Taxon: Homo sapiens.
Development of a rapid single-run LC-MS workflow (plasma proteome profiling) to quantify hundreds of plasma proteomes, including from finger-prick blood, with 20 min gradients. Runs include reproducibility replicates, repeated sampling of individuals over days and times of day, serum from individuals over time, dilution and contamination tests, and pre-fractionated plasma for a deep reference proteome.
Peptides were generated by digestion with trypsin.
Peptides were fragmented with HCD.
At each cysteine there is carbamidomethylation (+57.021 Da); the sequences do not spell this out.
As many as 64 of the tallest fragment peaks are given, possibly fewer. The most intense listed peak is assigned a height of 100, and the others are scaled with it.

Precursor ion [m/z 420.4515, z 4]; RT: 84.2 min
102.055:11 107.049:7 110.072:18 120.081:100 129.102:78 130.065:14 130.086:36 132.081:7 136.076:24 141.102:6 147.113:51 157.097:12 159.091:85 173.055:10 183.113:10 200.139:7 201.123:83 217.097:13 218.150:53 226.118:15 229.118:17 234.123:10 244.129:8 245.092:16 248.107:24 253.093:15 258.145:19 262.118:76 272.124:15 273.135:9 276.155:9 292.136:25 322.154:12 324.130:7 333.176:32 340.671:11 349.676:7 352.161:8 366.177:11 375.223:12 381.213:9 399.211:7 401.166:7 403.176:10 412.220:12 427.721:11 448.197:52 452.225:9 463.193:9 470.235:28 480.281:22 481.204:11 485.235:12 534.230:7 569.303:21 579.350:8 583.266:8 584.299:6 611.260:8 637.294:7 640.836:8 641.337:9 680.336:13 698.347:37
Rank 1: FNWYVDGVEVHN[Deamidated]AK (99%)
Modifications: deamidation on N12
Cleavages seen: 12 of 13
Stretches of unproven order: F1-N2
Ions assigned:
| m/z | ion |
|---|---|
| 120.081 | imm(F) |
| 159.091 | imm(W) |
| 201.123 | y2-NH3 |
| 129.102 | y1-H2O |
| 262.118 | b2 |
| 218.150 | y2 |
| 448.197 | b3 |
| 147.113 | y1 |
| 698.347 | y6 |
| 130.086 | y1-NH3 |
| 333.176 | y3 |
| 470.235 | y4 |
| 136.076 | imm(Y) |
| 569.303 | y5 |
| 110.072 | imm(H) |
| 229.118 | VE internal |
| 245.092 | b2-NH3 |
| 253.093 | HN[Deamidated] internal |
| 272.124 | VDG internal |
| 680.336 | y6-H2O |
| 157.097 | GV internal |
| 485.235 | y9²⁺ |
| 102.055 | imm(E) |
| 427.721 | y8²⁺ |
| 366.177 | EVH internal |
| 481.204 | EVHN[Deamidated] internal |
| 340.671 | y6-H2O²⁺ |
| 173.055 | DG internal |
| 234.123 | a2 |
| 452.225 | y4-H2O |
| 583.266 | a4 |
| 611.260 | b4 |
| 352.161 | VHN[Deamidated] internal |
| 401.166 | DGVE internal |
| 324.130 | HN[Deamidated]A internal |
| 349.676 | y6²⁺ |
| 399.211 | y7²⁺ |
| 200.139 | y2-H2O |